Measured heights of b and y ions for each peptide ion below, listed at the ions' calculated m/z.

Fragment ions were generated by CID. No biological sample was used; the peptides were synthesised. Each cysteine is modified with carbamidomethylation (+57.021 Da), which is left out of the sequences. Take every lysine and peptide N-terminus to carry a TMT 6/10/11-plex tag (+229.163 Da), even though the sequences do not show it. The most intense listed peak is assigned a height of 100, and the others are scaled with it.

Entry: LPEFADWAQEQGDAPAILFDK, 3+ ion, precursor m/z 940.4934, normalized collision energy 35
343.254 <17> [b1]
376.276 <23> [y1]
491.303 <21> [y2]
516.818 <38> [y7(2+)]
552.337 <6> [y8(2+)]
569.350 <9> [b3]
638.371 <60> [y3]
702.390 <11> [y11(2+)]
716.418 <8> [b4]
751.455 <66> [y4]
766.912 <9> [y12(2+)]
787.455 <11> [b5]
864.539 <17> [y5]
866.459 <13> [y14(2+)]
902.482 <15> [b6]
959.499 <2> [y15(2+)]
1017.013 <6> [y16(2+)]
1032.629 <100> [y7]
1052.531 <2> [y17(2+)]
1088.561 <23> [b7]
1103.666 <15> [y8]
1159.599 <23> [b8]
1190.587 <6> [y19(2+)]
1218.693 <9> [y9]
1239.113 <6> [y20(2+)]
1275.715 <19> [y10]
1287.657 <23> [b9]
1403.773 <2> [y11]
1416.700 <9> [b10]
1544.758 <6> [b11]
1716.807 <6> [b13]
1787.844 <28> [b14]

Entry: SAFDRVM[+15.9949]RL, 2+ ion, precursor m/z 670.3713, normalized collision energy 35
288.203 <3> [y2]
317.202 <2> [b1]
345.708 <1> [y5(2+)]
388.239 <1> [b2]
435.238 <1> [y3]
453.256 <3> [b6(2+)]
512.274 <3> [y8(2+)]
526.773 <2> [b7(2+)]
534.307 <4> [y4]
535.308 <7> [b3]
604.824 <95> [b8(2+)]
650.335 <100> [b4]
690.408 <38> [y5]
805.435 <1> [y6]
806.436 <4> [b5]
905.504 <2> [b6]
1052.540 <2> [b7]

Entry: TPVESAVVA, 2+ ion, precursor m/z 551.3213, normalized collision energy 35
189.123 <20> [y2]
527.339 <10> [b3]
814.451 <20> [b6]
913.519 <100> [b7]

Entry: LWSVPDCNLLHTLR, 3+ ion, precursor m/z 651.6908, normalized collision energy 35
263.658 <5> [y4(2+)]
288.203 <4> [y2]
320.200 <3> [y5(2+)]
343.254 <6> [b1]
376.742 <7> [y6(2+)]
389.251 <21> [y3]
433.764 <3> [y7(2+)]
513.779 <36> [y8(2+)]
526.310 <50> [y4]
529.334 <7> [b2]
571.293 <3> [y9(2+)]
616.366 <32> [b3]
619.819 <77> [y10(2+)]
639.394 <43> [y5]
669.353 <5> [y11(2+)]
715.434 <100> [b4]
752.478 <11> [y6]
782.911 <15> [b11(2+)]
805.909 <4> [y13(2+)]
812.487 <1> [b5]
833.435 <9> [b12(2+)]
866.521 <9> [y7]
889.977 <4> [b13(2+)]
927.514 <27> [b6]
1026.551 <4> [y8]
1087.544 <2> [b7]
1141.578 <4> [y9]
1201.587 <6> [b8]
1238.631 <11> [y10]
1314.671 <3> [b9]
1427.755 <4> [b10]

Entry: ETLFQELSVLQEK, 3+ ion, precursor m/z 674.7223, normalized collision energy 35
317.192 <2> [y3(2+)]
359.213 <5> [b1]
373.734 <5> [y4(2+)]
376.276 <90> [y1]
423.268 <7> [y5(2+)]
460.260 <12> [b2]
466.784 <7> [y6(2+)]
505.318 <71> [y2]
523.326 <5> [y7(2+)]
573.345 <19> [b3]
587.848 <5> [y8(2+)]
633.377 <100> [y3]
720.413 <10> [b4]
746.461 <64> [y4]
832.477 <2> [y12(2+)]
845.529 <12> [y5]
848.472 <12> [b5]
932.561 <17> [y6]
977.514 <17> [b6]
1090.598 <7> [b7]
1177.630 <7> [b8]
1276.699 <10> [b9]
1389.783 <2> [b10]

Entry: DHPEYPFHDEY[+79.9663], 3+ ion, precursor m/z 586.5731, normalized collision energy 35
241.632 <2> [b2(2+)]
262.048 <2> [y1]
290.158 <1> [b3(2+)]
345.197 <13> [b1]
354.679 <37> [b4(2+)]
391.090 <8> [y2]
436.211 <16> [b5(2+)]
444.152 <8> [y6(2+)]
482.256 <100> [b2]
484.737 <10> [b6(2+)]
506.117 <13> [y3]
525.684 <5> [y7(2+)]
558.272 <14> [b7(2+)]
626.801 <9> [b8(2+)]
638.732 <54> [y9(2+)]
643.176 <7> [y4]
684.315 <20> [b9(2+)]
707.261 <1> [y10(2+)]
708.351 <6> [b4]
748.836 <3> [b10(2+)]
790.244 <4> [y5]
871.415 <9> [b5]
887.297 <31> [y6]
1050.360 <20> [y7]
1115.536 <2> [b7]

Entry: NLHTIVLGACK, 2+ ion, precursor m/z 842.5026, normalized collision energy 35
344.213 <37> [b1]
376.276 <20> [y1]
457.297 <44> [b2]
510.824 <2> [b7(2+)]
536.306 <27> [y2]
539.335 <3> [b8(2+)]
545.828 <2> [y8(2+)]
594.356 <36> [b3]
607.344 <21> [y3]
614.358 <3> [y9(2+)]
664.365 <100> [y4]
670.900 <2> [y10(2+)]
695.404 <44> [b4]
777.449 <96> [y5]
808.488 <47> [b5]
876.517 <83> [y6]
907.556 <54> [b6]
989.602 <54> [y7]
1020.640 <49> [b7]
1077.662 <19> [b8]
1090.649 <67> [y8]
1148.699 <14> [b9]
1227.708 <42> [y9]
1308.730 <4> [b10]
1340.792 <14> [y10]

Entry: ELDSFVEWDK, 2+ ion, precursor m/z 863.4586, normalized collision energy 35
359.213 <21> [b1]
376.276 <67> [y1]
472.297 <13> [b2]
491.303 <12> [y2]
570.300 <1> [y7(2+)]
587.324 <100> [b3]
674.356 <12> [b4]
677.382 <37> [y3]
806.425 <27> [y4]
821.424 <25> [b5]
905.493 <20> [y5]
920.493 <26> [b6]
1049.535 <40> [b7]
1052.561 <12> [y6]
1139.593 <84> [y7]
1235.615 <8> [b8]
1254.620 <16> [y8]
1350.641 <55> [b9]
1367.704 <14> [y9]

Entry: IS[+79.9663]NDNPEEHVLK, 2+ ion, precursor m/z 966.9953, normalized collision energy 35
343.254 <8> [b1]
376.276 <45> [y1]
489.360 <28> [y2]
510.253 <4> [b2]
588.428 <22> [y3]
624.296 <8> [b3]
655.351 <3> [y9(2+)]
673.285 <4> [b9(2+)]
712.373 <3> [y10(2+)]
722.819 <6> [b10(2+)]
725.487 <33> [y4]
739.323 <53> [b4]
779.361 <19> [b11(2+)]
853.365 <35> [b5]
854.530 <24> [y5]
950.418 <17> [b6]
983.572 <3> [y6]
1079.461 <10> [b7]
1080.625 <55> [y7]
1194.668 <100> [y8]
1208.503 <11> [b8]
1309.695 <8> [y9]
1345.562 <5> [b9]
1423.738 <12> [y10]
1444.631 <9> [b10]
1557.715 <15> [b11]
1590.736 <5> [y11]

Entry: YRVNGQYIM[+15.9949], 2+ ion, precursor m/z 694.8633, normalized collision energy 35
279.137 <3> [y2]
442.201 <3> [y3]
474.267 <3> [b6(2+)]
498.750 <2> [y8(2+)]
549.335 <3> [b2]
555.798 <23> [b7(2+)]
612.340 <100> [b8(2+)]
627.281 <2> [y5]
648.403 <3> [b3]
762.446 <3> [b4]
947.526 <6> [b6]
1110.589 <9> [b7]
1223.673 <8> [b8]

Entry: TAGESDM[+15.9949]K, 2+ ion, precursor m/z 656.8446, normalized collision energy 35
459.276 <44> [b3]
523.311 <56> [y2]
588.319 <22> [b4]
725.370 <11> [y4]
790.378 <100> [b6]

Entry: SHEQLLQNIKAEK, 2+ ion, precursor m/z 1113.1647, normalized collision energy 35
376.276 <34> [y1]
454.261 <9> [b2]
505.318 <27> [y2]
576.355 <23> [y3]
580.874 <3> [y6(2+)]
583.304 <49> [b3]
701.445 <3> [y8(2+)]
711.362 <55> [b4]
822.016 <27> [y10(2+)]
824.446 <90> [b5]
825.491 <45> [b10(2+)]
861.009 <23> [b11(2+)]
886.538 <13> [y11(2+)]
925.530 <35> [b12(2+)]
933.613 <69> [y4]
937.530 <72> [b6]
955.067 <100> [y12(2+)]
1046.697 <38> [y5]
1065.589 <63> [b7]
1160.740 <64> [y6]
1179.632 <44> [b8]
1288.799 <43> [y7]
1292.716 <36> [b9]
1401.883 <62> [y8]
1514.967 <34> [y9]
1643.026 <35> [y10]
1649.974 <48> [b10]
1721.011 <9> [b11]
1772.068 <23> [y11]
1850.054 <35> [b12]

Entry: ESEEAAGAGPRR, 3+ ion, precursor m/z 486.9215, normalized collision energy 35
175.119 <19> [y1]
214.640 <2> [y3(2+)]
243.151 <6> [y4(2+)]
278.669 <5> [y5(2+)]
307.180 <14> [y6(2+)]
331.220 <3> [y2]
342.699 <10> [y7(2+)]
359.213 <7> [b1]
378.217 <100> [y8(2+)]
428.273 <10> [y3]
442.738 <27> [y9(2+)]
446.245 <9> [b2]
507.260 <2> [y10(2+)]
550.776 <24> [y11(2+)]
556.331 <5> [y5]
575.287 <31> [b3]
613.353 <11> [y6]
642.823 <68> [b11(2+)]
684.390 <2> [y7]
704.330 <65> [b4]
755.427 <2> [y8]
775.367 <32> [b5]
846.404 <8> [b6]
903.426 <8> [b7]
974.463 <2> [b8]
1031.484 <2> [b9]

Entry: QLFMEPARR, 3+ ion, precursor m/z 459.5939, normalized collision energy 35
175.119 <27> [y1]
201.632 <2> [y3(2+)]
250.159 <100> [y4(2+)]
314.680 <8> [y5(2+)]
331.220 <2> [y2]
358.229 <18> [b1]
380.200 <8> [y6(2+)]
402.257 <8> [y3]
471.313 <41> [b2]
499.310 <48> [y4]
510.276 <9> [y8(2+)]
601.831 <46> [b8(2+)]
618.381 <57> [b3]
628.353 <6> [y5]
749.422 <29> [b4]
759.393 <3> [y6]
878.464 <41> [b5]
1046.554 <1> [b7]